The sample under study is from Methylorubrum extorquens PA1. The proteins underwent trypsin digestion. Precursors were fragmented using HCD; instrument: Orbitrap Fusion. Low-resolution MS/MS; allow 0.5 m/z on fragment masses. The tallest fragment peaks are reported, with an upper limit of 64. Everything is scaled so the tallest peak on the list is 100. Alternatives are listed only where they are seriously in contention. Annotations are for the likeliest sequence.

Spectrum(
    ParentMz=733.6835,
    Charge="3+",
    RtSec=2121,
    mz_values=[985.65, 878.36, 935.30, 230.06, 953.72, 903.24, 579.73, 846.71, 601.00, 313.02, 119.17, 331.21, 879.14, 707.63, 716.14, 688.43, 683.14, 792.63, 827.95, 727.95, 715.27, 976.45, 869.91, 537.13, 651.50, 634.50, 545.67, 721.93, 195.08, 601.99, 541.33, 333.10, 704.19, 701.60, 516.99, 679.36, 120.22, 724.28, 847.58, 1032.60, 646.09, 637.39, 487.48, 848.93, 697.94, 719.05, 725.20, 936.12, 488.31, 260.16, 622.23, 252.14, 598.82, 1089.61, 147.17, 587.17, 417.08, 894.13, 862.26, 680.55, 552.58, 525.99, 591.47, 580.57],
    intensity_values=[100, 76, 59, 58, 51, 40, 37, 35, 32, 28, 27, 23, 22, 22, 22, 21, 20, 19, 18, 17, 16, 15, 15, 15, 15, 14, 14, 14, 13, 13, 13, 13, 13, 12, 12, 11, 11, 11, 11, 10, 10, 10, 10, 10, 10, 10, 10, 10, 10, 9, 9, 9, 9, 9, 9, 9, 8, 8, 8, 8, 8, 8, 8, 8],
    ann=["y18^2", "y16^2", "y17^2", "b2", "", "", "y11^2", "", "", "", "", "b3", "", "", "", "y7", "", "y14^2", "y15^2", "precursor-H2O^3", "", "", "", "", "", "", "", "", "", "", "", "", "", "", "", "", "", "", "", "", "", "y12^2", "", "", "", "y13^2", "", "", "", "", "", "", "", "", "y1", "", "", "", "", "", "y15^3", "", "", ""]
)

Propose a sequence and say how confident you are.
TQTLTAM[+15.9949]YDNRAEAEAAQAK
Estimated confidence: confident, 99%